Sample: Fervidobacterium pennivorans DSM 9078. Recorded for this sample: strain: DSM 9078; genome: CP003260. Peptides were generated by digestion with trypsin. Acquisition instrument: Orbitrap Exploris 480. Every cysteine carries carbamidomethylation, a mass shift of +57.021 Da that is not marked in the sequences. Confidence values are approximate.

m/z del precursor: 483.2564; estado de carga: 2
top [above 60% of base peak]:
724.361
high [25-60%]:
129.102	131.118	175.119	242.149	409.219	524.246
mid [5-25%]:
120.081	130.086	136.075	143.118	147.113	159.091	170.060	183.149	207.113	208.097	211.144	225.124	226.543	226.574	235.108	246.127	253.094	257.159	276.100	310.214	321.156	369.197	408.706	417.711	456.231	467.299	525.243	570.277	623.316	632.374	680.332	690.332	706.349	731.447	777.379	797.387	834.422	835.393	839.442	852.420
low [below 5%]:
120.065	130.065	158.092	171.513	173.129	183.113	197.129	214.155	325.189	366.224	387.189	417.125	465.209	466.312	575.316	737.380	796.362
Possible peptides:
- LQTVDAYR - 0.99
PTMs: none; Mass error: +0.5 ppm; Explained intensity: 50%; Cleavages seen: 6 of 7; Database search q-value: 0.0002; From protein: Arabinose efflux permease family protein (Ferpe_0416, H9UAL3); Position in protein: 175-182; Stretches of unproven order: A6-Y7
Annotated peaks: 724.361 y6; 175.119 y1; 409.219 y3; 524.246 y4; 242.149 b2; 623.316 y5; 835.393 y7-NH3; 136.075 Imm-Y; 225.124 b2-NH3; 417.711 y7-H2O++; 207.113 int(AY-CO); 852.420 y7; 235.108 int(AY); 321.156 y2-NH3; 706.349 y6-H2O; 214.155 a2; 158.092 y1-NH3; 387.189 int(TVDA); 325.189 b3-H2O